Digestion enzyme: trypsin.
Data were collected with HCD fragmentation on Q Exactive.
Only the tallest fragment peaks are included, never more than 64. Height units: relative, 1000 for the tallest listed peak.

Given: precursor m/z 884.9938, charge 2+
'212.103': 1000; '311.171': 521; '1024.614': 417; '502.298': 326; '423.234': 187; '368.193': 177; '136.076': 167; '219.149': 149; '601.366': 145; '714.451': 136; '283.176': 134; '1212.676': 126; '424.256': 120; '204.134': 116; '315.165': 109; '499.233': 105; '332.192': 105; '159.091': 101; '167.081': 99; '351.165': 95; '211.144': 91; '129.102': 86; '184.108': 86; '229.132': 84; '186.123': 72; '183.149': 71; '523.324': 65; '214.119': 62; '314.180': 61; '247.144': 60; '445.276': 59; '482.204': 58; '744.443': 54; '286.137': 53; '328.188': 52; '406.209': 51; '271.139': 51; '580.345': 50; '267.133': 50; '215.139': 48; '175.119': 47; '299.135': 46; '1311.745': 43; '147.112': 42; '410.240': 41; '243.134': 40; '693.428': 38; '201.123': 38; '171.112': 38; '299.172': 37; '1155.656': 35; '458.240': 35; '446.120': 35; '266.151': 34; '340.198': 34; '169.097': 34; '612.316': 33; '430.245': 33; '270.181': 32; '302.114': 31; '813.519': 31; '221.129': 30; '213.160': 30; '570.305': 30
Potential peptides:
* VFPNVGMPNVLVGLQGK [99%]
Formula: C81H133N21O21S
Theoretical neutral mass: 1767.9706 Da
Error: +1.4 ppm
Share of listed intensity explained: 53%
Backbone bonds with an ion: 13 of 16
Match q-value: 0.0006
Neutral mass: 1767.973 Da
Stretches of unproven order: V1-F2, P3-N4, P8-N9
Annotated peaks:
ion	m/z
y1-H2O	129.10
y1	147.11
y2-H2O	186.12
y2	204.13
a2	219.15
b2-H2O	229.13
b2	247.14
int. LVG	270.18
int. NVG	271.14
int. GLQ	299.17
int. PNV	311.17
y3-H2O	314.18
y3-NH3	315.17
y3	332.19
int. PNVG	368.19
int. PNVL	424.26
a4	430.25
y4	445.28
b4	458.24
int. PNVGM	499.23
y5	502.30
int. PNVLV	523.32
int. PNVLVG	580.35
y6	601.37
y7	714.45
y8	813.52
y10	1024.61
y11	1155.66
y12	1212.68
y13	1311.75